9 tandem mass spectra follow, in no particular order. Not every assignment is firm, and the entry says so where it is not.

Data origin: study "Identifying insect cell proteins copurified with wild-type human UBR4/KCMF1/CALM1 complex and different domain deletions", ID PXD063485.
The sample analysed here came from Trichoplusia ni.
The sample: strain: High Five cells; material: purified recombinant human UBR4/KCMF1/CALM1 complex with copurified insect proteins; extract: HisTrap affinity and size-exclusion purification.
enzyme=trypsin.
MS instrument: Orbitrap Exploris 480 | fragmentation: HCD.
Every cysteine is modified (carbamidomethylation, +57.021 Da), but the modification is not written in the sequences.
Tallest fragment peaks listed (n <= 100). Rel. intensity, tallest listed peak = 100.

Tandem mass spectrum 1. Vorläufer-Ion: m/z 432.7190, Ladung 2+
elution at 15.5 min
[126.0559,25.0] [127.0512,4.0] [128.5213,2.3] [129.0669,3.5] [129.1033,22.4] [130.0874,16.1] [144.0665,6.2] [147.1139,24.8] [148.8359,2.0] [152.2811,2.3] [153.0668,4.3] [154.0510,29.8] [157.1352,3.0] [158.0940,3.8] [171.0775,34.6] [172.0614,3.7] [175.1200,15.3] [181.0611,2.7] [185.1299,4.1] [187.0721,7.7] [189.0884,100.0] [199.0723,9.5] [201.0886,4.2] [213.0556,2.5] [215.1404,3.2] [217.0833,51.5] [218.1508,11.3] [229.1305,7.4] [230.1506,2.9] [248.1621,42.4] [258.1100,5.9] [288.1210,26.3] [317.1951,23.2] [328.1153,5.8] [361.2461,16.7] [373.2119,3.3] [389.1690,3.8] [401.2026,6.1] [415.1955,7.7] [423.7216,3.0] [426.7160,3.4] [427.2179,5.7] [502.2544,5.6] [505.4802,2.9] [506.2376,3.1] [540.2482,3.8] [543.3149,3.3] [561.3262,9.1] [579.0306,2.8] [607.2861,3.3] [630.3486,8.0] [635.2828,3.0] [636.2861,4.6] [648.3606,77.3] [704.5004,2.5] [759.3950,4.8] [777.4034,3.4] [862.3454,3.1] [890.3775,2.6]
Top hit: SESEALTK [fairly high]
Modified residues: none | Calculated monoisotopic mass: 863.4236 Da | Source protein: BRCA2-interacting transcriptional repressor EMSY (LOC113493186, A0A7E5VEX5) | Protein positions: 930-937
Fragment ions: 189.0884 a2 | 648.3606 y6 | 217.0833 b2 | 248.1621 y2 | 288.1210 int SEA | 147.1139 y1 | 129.1033 y1-H2O | 361.2461 y3 | 130.0874 y1-NH3 | 199.0723 b2-H2O | 561.3262 y5 | 630.3486 y6-H2O | 401.2026 int SEAL | 759.3950 y7-H2O | 201.0886 int EA | 185.1299 int AL | 777.4034 y7 | 543.3149 y5-H2O | 215.1404 int LT | 157.1352 int AL-CO | 230.1506 y2-H2O

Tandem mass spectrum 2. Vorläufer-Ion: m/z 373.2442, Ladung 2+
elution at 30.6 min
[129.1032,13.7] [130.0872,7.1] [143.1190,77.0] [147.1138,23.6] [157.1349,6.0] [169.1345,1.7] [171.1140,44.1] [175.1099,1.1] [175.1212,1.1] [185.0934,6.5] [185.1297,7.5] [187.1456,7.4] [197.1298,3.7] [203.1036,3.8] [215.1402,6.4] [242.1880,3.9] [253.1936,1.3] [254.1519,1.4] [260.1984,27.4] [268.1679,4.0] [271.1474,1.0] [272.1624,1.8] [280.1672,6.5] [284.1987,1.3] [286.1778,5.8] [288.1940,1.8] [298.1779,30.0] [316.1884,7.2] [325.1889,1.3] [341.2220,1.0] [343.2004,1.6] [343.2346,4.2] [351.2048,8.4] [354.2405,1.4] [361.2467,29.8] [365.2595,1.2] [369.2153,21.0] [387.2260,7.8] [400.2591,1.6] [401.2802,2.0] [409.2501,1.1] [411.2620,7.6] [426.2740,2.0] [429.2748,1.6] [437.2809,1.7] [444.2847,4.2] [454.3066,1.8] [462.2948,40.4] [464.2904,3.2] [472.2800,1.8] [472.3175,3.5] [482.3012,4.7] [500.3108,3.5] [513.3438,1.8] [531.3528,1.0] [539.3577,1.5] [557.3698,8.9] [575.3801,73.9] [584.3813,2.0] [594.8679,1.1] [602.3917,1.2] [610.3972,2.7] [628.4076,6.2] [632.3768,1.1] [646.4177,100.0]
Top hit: VALTTLK [fairly high]
Modified residues: none | Calculated monoisotopic mass: 744.4745 Da | Source protein: GATOR complex protein MIOS isoform X1 (LOC113501837, A0A7E5WET2) | Protein positions: 88-94
Fragment ions: 646.4177 y6 | 143.1190 a2 | 575.3801 y5 | 171.1140 b2 | 462.2948 y4 | 298.1779 int LTT-H2O | 361.2467 y3 | 260.1984 y2 | 147.1138 y1 | 129.1032 y1-H2O | 557.3698 y5-H2O | 387.2260 int ALTT | 185.1297 int AL | 187.1456 int LT-CO | 316.1884 int LTT | 130.0872 y1-NH3 | 185.0934 int TT-H2O | 215.1402 int LT | 628.4076 y6-H2O | 157.1349 int AL-CO | 286.1778 int ALT | 444.2847 y4-H2O | 343.2346 y3-H2O | 268.1679 int ALT-H2O | 242.1880 y2-H2O | 203.1036 int TT | 197.1298 int LT-H2O | 288.1940 y5++ | 429.2748 int LTTL | 284.1987 b3 | 175.1099 int TT-CO

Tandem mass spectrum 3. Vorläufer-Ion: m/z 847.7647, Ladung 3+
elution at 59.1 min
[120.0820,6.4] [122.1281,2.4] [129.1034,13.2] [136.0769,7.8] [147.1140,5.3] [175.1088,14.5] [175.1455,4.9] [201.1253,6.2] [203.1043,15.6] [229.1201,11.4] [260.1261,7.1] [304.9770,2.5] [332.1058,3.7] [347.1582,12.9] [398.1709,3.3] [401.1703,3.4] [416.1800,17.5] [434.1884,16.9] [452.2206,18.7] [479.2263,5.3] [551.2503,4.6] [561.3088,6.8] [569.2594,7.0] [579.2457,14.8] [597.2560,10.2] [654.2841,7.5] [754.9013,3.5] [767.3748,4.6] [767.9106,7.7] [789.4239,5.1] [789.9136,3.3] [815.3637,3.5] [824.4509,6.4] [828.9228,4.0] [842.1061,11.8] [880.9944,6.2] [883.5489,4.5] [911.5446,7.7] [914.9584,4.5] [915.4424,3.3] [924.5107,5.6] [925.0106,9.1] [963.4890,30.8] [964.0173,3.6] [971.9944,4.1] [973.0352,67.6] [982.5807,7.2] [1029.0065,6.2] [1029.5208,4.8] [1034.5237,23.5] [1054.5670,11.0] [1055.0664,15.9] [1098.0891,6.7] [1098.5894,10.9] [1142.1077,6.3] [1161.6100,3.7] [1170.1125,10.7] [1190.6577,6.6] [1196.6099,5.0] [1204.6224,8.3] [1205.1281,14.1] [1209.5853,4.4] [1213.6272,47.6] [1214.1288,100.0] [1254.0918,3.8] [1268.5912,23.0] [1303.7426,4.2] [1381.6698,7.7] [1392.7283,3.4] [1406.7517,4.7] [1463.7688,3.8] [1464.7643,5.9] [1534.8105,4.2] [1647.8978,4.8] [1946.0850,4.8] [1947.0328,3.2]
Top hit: unknown

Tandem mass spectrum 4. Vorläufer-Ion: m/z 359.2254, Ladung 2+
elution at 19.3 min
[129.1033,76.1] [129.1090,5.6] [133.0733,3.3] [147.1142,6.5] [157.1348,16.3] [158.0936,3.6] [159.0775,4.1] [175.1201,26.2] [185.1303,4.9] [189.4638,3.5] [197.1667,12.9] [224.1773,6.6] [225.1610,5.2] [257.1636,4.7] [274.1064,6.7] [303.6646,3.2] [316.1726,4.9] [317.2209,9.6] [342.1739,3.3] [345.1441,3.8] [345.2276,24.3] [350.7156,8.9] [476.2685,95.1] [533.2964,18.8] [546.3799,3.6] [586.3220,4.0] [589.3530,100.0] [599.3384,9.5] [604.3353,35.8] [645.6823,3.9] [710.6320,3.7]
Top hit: not identified

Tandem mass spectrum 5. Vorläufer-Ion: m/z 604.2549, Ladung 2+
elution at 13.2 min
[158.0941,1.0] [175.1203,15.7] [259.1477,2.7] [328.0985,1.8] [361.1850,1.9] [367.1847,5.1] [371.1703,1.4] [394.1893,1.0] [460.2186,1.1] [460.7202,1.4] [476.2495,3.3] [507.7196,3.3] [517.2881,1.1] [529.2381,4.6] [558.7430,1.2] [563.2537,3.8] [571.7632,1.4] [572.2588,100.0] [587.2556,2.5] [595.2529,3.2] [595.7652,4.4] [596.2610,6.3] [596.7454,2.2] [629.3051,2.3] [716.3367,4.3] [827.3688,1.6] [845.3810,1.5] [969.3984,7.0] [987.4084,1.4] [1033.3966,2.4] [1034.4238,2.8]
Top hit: unidentified

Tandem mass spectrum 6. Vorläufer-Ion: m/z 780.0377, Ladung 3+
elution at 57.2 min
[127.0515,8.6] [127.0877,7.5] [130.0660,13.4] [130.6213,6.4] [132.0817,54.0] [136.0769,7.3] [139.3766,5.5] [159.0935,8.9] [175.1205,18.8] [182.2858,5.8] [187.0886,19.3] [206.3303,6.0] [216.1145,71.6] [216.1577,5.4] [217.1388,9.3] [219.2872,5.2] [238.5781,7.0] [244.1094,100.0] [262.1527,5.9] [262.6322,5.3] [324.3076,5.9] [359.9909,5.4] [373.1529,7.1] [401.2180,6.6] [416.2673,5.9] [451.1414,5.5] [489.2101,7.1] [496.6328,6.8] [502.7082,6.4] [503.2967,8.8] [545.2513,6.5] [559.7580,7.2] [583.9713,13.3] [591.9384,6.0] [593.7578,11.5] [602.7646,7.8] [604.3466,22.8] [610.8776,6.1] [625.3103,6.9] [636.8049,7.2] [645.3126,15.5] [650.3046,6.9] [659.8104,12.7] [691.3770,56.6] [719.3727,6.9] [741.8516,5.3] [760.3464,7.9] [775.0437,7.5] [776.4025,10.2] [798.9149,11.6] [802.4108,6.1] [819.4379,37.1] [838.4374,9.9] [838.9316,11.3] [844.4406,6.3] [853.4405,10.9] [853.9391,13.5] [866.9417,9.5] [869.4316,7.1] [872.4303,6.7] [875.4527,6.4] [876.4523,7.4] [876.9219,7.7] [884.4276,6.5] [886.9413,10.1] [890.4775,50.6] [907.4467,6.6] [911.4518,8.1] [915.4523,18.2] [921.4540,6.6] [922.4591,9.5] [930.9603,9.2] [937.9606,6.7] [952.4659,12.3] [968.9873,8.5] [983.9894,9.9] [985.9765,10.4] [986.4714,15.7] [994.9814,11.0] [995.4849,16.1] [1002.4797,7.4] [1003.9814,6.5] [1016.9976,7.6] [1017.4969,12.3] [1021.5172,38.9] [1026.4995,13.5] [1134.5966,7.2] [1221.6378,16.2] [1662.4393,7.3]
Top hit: unassigned

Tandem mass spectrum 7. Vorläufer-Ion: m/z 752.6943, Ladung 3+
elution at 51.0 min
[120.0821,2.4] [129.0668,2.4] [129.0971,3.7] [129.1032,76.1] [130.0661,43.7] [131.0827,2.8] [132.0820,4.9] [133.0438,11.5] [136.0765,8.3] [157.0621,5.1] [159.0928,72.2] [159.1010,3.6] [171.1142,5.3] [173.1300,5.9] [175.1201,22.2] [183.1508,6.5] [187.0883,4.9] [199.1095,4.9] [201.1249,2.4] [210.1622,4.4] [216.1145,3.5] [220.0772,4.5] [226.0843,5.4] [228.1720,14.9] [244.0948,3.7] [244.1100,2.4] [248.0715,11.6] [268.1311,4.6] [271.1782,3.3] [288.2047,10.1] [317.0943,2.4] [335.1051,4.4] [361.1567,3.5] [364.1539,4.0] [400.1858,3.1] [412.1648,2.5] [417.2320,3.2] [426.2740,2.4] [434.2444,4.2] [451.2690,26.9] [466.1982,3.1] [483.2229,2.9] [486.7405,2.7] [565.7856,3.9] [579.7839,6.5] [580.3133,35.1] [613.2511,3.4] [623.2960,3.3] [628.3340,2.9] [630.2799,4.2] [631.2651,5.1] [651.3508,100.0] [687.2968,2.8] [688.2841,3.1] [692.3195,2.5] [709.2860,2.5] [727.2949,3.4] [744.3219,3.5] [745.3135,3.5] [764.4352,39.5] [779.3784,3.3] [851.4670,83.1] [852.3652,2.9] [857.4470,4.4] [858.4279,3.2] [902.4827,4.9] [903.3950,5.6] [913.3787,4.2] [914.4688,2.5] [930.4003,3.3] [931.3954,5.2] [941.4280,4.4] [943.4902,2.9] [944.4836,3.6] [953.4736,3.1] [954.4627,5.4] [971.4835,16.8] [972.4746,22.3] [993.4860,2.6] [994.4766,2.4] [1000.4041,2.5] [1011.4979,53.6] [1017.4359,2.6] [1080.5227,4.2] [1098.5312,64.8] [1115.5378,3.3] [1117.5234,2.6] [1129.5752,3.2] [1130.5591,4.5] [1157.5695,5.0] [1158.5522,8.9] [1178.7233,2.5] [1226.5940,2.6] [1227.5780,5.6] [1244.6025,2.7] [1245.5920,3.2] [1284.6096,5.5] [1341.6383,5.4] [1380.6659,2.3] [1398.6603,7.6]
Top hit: unassigned

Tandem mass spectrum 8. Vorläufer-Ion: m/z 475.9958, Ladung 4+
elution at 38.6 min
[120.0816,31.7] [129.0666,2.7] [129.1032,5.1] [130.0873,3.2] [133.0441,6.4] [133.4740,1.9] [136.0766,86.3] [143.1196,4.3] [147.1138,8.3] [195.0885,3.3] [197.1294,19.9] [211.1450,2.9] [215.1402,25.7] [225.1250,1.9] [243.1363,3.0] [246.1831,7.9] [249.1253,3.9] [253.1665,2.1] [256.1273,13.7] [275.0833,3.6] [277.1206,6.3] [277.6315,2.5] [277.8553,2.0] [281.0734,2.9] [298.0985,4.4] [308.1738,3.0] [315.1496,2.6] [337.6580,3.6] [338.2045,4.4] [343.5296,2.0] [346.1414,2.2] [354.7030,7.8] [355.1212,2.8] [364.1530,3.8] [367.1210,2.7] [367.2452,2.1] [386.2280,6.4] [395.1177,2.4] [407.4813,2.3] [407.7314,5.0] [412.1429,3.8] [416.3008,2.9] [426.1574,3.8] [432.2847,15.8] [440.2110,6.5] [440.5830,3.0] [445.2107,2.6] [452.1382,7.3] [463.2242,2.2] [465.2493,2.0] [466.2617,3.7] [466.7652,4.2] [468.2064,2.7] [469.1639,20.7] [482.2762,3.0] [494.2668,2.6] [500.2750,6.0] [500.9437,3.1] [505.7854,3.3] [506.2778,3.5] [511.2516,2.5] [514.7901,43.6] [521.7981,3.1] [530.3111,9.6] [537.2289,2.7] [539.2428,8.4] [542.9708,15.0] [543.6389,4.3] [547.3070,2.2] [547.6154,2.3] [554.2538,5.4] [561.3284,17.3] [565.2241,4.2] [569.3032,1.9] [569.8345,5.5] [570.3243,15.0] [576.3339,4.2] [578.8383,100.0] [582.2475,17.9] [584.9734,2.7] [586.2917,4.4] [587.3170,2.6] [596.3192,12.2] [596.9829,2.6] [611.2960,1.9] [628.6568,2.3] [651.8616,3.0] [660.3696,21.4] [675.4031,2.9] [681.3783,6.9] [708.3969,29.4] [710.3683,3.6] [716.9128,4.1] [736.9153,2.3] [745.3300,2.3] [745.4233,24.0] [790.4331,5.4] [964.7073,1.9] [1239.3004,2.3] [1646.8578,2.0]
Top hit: no confident match

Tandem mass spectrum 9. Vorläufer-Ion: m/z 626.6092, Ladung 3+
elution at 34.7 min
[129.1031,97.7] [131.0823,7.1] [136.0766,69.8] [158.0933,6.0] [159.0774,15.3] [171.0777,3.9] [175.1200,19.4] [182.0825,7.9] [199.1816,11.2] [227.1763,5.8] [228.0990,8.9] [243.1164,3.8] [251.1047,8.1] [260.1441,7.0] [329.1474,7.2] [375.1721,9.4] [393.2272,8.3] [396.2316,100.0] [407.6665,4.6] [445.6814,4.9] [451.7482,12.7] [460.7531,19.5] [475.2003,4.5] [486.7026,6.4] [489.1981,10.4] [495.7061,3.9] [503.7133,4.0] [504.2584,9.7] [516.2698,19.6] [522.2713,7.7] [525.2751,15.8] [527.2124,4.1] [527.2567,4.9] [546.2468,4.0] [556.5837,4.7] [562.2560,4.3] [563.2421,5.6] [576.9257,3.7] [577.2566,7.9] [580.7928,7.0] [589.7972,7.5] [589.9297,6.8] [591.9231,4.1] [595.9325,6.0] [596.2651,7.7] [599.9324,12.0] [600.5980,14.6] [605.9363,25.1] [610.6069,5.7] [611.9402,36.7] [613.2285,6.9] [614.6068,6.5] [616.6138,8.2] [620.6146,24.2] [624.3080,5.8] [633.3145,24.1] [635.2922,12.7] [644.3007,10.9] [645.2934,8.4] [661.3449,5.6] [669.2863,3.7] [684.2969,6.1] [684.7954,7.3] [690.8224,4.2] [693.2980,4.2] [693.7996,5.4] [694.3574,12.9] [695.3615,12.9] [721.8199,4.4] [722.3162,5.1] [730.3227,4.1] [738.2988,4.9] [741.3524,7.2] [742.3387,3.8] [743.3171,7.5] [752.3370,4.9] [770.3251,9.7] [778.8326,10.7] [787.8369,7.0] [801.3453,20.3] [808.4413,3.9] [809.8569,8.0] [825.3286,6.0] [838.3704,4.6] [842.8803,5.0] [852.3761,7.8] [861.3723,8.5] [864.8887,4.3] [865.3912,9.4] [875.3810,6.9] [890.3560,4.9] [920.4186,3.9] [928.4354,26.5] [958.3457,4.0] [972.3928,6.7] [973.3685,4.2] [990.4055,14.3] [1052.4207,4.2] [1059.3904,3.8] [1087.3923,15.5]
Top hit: no confident match